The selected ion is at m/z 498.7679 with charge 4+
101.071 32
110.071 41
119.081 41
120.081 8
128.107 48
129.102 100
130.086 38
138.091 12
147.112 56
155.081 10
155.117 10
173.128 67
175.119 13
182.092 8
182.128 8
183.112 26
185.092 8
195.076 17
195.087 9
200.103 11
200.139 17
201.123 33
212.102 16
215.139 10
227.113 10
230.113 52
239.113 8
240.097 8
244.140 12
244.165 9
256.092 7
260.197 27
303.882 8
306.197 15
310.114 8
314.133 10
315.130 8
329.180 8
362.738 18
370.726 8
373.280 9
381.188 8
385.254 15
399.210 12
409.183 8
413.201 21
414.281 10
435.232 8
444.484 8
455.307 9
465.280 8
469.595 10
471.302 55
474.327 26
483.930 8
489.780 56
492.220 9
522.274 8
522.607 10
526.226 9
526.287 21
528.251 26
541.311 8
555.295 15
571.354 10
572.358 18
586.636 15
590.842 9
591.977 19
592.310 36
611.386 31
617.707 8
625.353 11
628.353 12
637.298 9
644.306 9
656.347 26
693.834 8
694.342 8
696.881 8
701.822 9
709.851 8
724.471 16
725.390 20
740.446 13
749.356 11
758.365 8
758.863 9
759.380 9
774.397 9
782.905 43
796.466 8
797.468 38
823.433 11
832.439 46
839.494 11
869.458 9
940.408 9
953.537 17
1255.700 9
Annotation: 101.071 imm(Q), 110.071 imm(H), 129.102 y1-H2O, 130.086 y1-NH3, 147.112 y1, 173.128 a2, 183.112 b2-H2O, 201.123 b2, 260.197 y2, 306.197 y5^2+, 310.114 internal DGH, 329.180 b3, 362.738 y6^2+, 373.280 y3, 409.183 internal VDGH, 465.280 internal IHTL, 474.327 y4, 483.930 y13^3+, 522.274 y14^3+, 522.607 y14^3+ 13C, 555.295 y15^3+, 611.386 y5, 628.353 y11^2+, 696.881 y12^2+, 724.471 y6, 725.390 y13^2+, 774.397 y14-NH3^2+, 782.905 y14^2+, 823.433 y15-H2O^2+, 832.439 y15^2+, 839.494 y7, 953.537 y8, 1255.700 y11
Sequence: VTQVDGHSSKNDIHTLLK 99%
Modifications: none
Chemical formula: C85H142N26O29
Precursor mass error: -0.6 ppm
Intensity explained: 45%
Bonds covered: 14 of 17
Protein's organism: Homo sapiens

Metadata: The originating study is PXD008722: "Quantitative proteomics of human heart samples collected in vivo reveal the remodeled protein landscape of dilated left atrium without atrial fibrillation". The sample originates from Homo sapiens. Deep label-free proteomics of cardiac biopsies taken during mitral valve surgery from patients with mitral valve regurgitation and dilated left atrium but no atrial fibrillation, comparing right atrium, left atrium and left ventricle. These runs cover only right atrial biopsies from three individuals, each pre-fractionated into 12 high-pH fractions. Conditions of this sample: material: right atrium biopsy; clinical group: mitral valve regurgitation; fraction: 3. The sample was digested using trypsin. Tandem mass spectra were obtained on Q Exactive by means of HCD fragmentation.